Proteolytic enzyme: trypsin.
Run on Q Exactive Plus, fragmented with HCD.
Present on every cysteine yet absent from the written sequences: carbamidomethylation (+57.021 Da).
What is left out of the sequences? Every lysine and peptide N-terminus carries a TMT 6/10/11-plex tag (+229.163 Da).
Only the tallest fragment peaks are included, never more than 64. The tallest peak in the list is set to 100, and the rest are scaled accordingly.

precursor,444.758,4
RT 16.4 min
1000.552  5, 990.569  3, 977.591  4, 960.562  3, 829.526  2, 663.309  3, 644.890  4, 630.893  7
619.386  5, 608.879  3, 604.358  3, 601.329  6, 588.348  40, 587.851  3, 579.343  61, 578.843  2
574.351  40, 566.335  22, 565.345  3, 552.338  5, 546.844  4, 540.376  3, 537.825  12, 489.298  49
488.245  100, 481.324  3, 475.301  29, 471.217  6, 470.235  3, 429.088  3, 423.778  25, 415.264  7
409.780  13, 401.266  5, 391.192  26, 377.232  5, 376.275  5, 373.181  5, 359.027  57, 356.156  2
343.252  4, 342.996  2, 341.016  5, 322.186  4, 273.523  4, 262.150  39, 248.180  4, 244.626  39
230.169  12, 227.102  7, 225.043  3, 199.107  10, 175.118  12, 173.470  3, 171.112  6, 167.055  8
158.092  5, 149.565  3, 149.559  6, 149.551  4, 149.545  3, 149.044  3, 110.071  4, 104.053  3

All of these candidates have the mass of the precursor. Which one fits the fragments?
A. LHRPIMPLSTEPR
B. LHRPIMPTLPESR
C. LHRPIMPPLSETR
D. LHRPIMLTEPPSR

B

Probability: 99%
Marked peaks:
488.245,y4+
579.343,b8-H2O++
489.298,b6++
588.348,b8++
244.626,y4++
262.150,y2+
391.192,y3+
423.778,b5++
175.118,y1+
230.169,cleaved tag
537.825,b7++
199.107,internal PT
227.102,internal PE
415.264,b5-NH3++
471.217,y4-NH3+
171.112,internal PT-CO
601.329,y5+
373.181,y3-H2O+
158.092,y1-NH3+
619.386,b3-NH3+
977.591,b6+
343.252,b1+
644.890,b9++
110.071,immonium H
960.562,b6-NH3+
470.235,y4-H2O+
104.053,immonium M
829.526,b5-NH3+